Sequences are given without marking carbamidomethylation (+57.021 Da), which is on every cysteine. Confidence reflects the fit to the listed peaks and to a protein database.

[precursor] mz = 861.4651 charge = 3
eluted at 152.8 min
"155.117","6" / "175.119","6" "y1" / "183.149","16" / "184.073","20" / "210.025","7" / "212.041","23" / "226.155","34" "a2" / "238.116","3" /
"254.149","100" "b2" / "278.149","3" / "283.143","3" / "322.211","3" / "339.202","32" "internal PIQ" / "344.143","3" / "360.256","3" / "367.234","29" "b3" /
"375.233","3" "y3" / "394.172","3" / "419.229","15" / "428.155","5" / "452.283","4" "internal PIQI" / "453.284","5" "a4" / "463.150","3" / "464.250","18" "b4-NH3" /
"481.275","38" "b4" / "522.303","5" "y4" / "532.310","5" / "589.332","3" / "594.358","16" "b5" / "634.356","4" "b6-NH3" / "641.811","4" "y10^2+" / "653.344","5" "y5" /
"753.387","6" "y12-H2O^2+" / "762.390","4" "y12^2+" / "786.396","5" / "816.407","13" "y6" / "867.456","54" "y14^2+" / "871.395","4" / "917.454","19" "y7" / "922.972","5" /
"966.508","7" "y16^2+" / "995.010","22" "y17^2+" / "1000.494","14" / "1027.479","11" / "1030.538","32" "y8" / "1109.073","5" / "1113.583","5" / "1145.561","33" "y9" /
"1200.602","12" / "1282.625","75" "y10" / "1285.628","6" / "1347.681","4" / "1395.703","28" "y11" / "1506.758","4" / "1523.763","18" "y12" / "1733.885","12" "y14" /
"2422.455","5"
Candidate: [Delta:H(2)C(2)]-INLNLGPTPIQIHDLTYMFLSR (highly likely, 85%) or other (less likely, 15%)
Mods: an acetaldehyde adduct on the N-terminus; Matched intensity: 75%; Bonds covered: 17 of 21; Precursor neutral mass: 2581.373 Da; Residues the ladder does not order: I1-N2, P7-T8, P9-I10, L20-S21

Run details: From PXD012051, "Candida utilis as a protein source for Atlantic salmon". The sample material stems from Salmo salar. The sample: material: blood plasma. The protein sample was treated with trypsin for digestion. Spectrometer: Q Exactive.